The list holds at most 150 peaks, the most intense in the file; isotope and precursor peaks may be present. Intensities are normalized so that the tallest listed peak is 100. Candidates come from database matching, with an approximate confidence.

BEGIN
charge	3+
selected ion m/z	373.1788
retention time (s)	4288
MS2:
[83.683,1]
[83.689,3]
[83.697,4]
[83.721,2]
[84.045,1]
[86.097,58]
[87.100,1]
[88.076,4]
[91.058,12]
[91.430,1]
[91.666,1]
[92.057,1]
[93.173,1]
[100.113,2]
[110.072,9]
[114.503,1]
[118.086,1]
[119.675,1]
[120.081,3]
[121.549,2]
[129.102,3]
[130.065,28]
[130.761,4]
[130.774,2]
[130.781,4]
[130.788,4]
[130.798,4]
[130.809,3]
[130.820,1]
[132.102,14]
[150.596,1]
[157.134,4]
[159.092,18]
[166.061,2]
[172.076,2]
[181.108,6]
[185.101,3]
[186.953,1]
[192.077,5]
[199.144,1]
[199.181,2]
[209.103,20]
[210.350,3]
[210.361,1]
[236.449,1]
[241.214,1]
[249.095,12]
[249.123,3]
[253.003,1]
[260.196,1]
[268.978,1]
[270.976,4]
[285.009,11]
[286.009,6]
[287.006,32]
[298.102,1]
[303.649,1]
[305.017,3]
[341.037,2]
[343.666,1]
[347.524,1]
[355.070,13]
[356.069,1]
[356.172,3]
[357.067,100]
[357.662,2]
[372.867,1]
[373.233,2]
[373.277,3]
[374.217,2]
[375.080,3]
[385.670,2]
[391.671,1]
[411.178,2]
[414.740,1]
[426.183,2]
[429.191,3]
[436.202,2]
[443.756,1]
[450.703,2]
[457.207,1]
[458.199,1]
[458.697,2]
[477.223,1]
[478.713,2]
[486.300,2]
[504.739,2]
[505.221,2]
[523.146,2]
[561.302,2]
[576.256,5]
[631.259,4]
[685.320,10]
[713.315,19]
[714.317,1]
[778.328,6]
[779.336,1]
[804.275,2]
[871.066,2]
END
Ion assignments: 86.10: immonium L/I, 87.10: immonium L/I M+1, 110.07: immonium H, 120.08: immonium F, 132.10: y1, 159.09: immonium W, 181.11: a2, 209.10: b2, 356.17: b3, 411.18: internal HWS, 505.22: internal HFGY, 576.26: b5, 685.32: a6, 713.32: b6, 714.32: b6 M+1
Best candidate: AHFGYHWSL - 99%
Modified residues: none; Monoisotopic mass: 1116.5141 Da; Bonds covered: 5 of 8; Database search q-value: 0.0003; From protein: NADH dehydrogenase [ubiquinone] 1 alpha subcomplex subunit 1 (NDUFA1, O15239); Position in protein: 39-47; Protein's organism: Homo sapiens; Stretches of unproven order: A1-H2, G4-Y5, W7-S8

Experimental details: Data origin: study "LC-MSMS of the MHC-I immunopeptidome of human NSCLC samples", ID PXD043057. Organism(s): Homo sapiens. Conditions of this sample: material: lung tumor tissue; clinical group: non-small cell lung carcinoma; extract: MHC class I immunoprecipitation (W6/32), eluted peptides. There was no protease digestion in this experiment. Measurements were performed with orbitrap as the instrument.